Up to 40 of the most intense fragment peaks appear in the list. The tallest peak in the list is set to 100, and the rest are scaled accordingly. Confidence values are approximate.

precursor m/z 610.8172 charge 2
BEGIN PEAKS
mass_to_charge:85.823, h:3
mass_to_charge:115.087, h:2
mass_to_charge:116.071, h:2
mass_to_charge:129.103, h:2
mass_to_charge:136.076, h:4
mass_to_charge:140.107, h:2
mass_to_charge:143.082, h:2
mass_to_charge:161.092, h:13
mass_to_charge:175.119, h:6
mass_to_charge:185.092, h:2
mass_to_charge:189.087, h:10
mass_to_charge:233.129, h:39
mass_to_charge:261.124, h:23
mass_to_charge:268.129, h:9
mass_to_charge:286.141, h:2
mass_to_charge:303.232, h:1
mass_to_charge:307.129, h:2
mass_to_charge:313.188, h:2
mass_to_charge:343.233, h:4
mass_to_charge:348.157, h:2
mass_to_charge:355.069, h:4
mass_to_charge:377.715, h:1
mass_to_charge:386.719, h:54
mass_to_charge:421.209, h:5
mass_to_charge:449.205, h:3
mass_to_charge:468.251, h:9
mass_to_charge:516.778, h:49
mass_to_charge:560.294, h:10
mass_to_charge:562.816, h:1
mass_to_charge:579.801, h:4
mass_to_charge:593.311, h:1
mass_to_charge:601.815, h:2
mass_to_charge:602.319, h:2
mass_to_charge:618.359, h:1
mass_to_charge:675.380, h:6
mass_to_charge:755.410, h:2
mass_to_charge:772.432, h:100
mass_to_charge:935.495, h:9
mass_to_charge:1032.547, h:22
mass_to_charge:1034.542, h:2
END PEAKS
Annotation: y1+ (175.119), y5+ (618.359), y6+ (675.380), y7+ (772.432), y7++ (386.719), y8+ (935.495), y8++ (468.251), y9+ (1032.547), y9++ (516.778), y10++ (560.294), b2+ (189.087), b3+ (286.141), b4+ (449.205), y7-NH3+ (755.410), y7-H2O++ (377.715), b3-H2O+ (268.129), a2+ (161.092), a4+ (421.209), precursor-H2O++ (601.815), internal SP (185.092), internal PY-CO (233.129), internal PY (261.124), internal SPY (348.157), immonium Y (136.076), precursor-H2O++ M+1 (602.319)
Sequence: TSPYPGSKVER
Probability correct: 99%
Runners-up: none
Modifications: none
Formula: C53H85N15O18
Share of listed intensity explained: 91%
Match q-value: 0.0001
Source protein: ADP-ribose pyrophosphatase, mitochondrial (NUDT9, Q9BW91)
Protein positions: 67-77
Precursor neutral mass: 1219.620 Da

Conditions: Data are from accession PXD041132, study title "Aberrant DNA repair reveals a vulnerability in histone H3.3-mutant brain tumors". Organism: Homo sapiens. Digestion was done with trypsin. How were the spectra acquired? On Q Exactive HF, using HCD.